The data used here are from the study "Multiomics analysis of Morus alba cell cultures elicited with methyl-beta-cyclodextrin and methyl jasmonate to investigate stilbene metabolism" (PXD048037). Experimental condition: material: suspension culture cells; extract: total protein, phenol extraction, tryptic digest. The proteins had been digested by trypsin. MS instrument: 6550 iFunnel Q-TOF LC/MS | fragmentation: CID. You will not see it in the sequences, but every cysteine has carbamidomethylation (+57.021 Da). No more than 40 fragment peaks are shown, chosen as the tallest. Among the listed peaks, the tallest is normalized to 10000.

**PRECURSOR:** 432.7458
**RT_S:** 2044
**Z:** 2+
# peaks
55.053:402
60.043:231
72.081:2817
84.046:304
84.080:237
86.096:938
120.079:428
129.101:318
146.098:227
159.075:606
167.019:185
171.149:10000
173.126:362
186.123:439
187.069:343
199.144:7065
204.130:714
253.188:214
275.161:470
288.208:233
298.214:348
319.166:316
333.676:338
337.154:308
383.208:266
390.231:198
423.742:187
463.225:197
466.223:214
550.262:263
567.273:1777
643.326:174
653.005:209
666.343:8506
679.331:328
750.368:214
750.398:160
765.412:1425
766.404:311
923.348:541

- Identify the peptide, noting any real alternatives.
  VVVTFDGK
Confidence: near certain

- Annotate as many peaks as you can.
  72.08 immonium V, 84.08 immonium K-NH3, 120.08 immonium F, 129.10 y1-H2O, 171.15 a2, 186.12 y2-H2O, 199.14 b2, 298.21 b3, 319.17 y3, 333.68 y6++, 383.21 y7++, 423.74 prec-H2O++, 466.22 y4, 567.27 y5, 666.34 y6, 765.41 y7

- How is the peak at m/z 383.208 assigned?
  The identity of the m/z 383.208 peak is y7++: the last 7 residues (VVTFDGK), charge 2+.

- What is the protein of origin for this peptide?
  Cyanate hydratase (L484_008673, W9QZT0, Morus notabilis), residues 41 to 48.

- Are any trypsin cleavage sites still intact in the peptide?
  There are none.